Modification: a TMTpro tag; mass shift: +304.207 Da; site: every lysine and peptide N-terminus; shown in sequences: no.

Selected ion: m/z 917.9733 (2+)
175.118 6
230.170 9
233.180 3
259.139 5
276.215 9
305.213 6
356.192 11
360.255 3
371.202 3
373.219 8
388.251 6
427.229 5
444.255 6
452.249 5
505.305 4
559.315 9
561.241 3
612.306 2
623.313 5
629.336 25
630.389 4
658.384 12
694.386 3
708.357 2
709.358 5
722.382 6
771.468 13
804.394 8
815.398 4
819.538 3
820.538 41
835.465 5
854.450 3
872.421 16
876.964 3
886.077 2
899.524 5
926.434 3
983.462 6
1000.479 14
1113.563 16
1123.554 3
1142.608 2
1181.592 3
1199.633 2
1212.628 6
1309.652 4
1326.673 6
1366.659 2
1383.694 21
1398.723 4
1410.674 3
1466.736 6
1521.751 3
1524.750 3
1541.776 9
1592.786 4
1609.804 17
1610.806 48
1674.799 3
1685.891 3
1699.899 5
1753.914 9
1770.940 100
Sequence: M[Oxidation]GNVIQGGEGQAPTR (0.99)
Modified residues: oxidation on M1 | Chemical formula: C69[13C]7H128N22[15N]2O26S | Precursor mass error: -0.4 ppm | Intensity explained: 42% | Measured neutral mass: 1833.932 Da | Order taken from the database: G8-E9, G10-Q11, P13-T14
Peak annotations: 175.12 -> y1, 259.14 -> y2-NH3, 305.21 -> cleaved tag, 356.19 -> y3-NH3, 373.22 -> y3, 427.23 -> y4-NH3, 444.26 -> y4, 452.25 -> b1, 559.32 -> b3-CH4SO, 612.31 -> y6-NH3, 623.31 -> b3, 629.34 -> y6, 658.38 -> b4-CH4SO, 694.39 -> a4, 722.38 -> b4, 771.47 -> b5-CH4SO, 815.40 -> y8, 835.47 -> b5, 872.42 -> y9, 899.52 -> b6-CH4SO, 1000.48 -> y10, 1113.56 -> y11, 1142.61 -> b9-CH4SO, 1199.63 -> b10-CH4SO, 1212.63 -> y12, 1309.65 -> y13-NH3, 1326.67 -> y13, 1366.66 -> y14-NH3, 1383.69 -> y14, 1398.72 -> b12-CH4SO, 1541.78 -> b13-H2O

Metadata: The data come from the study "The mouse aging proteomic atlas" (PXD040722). Sample organism: Mus musculus. Sample conditions: strain: C57BL/6J; genotype: wild type; mixed in run: ages 6, 15, 24 and 30 months. Protein digestion was performed with trypsin. Instrument for these spectra: Orbitrap Fusion Lumos.